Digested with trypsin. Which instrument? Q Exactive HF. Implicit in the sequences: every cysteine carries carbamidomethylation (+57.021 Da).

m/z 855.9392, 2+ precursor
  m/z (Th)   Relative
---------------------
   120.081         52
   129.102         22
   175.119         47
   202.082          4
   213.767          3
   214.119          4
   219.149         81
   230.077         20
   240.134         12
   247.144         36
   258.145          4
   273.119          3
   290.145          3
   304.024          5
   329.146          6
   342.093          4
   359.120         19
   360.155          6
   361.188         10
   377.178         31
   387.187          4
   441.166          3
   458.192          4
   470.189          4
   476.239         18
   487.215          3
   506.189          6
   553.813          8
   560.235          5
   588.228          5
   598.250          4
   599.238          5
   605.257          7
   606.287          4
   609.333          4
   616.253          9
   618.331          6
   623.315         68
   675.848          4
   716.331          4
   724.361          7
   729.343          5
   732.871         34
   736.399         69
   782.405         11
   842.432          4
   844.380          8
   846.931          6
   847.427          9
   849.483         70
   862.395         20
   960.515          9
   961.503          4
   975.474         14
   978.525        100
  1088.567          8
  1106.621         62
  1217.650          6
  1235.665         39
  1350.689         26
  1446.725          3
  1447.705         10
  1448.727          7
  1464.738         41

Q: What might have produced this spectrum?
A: FVNDEKEIIFVSDR (near certain)

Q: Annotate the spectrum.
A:
ion	m/z
y(1)	175.119
y(2)	290.145
y(3)	377.178
y(5)	623.315
y(6)	736.399
y(7)	849.483
y(8)	978.525
y(9)	1106.621
y(9)²⁺	553.813
y(10)	1235.665
y(10)²⁺	618.331
y(11)	1350.689
y(11)²⁺	675.848
y(12)	1464.738
y(12)²⁺	732.871
y(13)²⁺	782.405
b(2)	247.144
b(3)	361.188
b(5)	605.257
b(7)	862.395
b(8)	975.474
b(9)	1088.567
y(2)-NH3	273.119
y(3)-NH3	360.155
y(5)-NH3	606.287
y(8)-H2O	960.515
y(8)-NH3	961.503
y(10)-H2O	1217.650
y(10)-H2O²⁺	609.333
y(12)-H2O	1446.725
y(12)-NH3	1447.705
y(12)-NH3²⁺	724.361
b(5)-NH3	588.228
b(6)-NH3	716.331
b(7)-H2O	844.380
a(2)	219.149
prec-H2O²⁺	846.931
prec-NH3²⁺	847.427
internal ND-CO	202.082
internal VN	214.119
internal ND	230.077
internal EK-H2O	240.134
internal EK	258.145
internal VND	329.146
internal NDE	359.120
internal EKE	387.187
internal VNDE	458.192
internal NDEK	487.215
imm F	120.081

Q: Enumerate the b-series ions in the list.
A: b2, b3, b5, b7, b8 and b9.

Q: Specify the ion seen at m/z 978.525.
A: That peak, m/z 978.525, is y(8): the last 8 residues (EIIFVSDR), charge 1+.

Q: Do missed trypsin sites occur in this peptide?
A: 1, located after K6.

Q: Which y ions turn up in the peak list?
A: y1, y2, y3, y5, y6, y7, y8, y9, y10, y11, y12 and y13.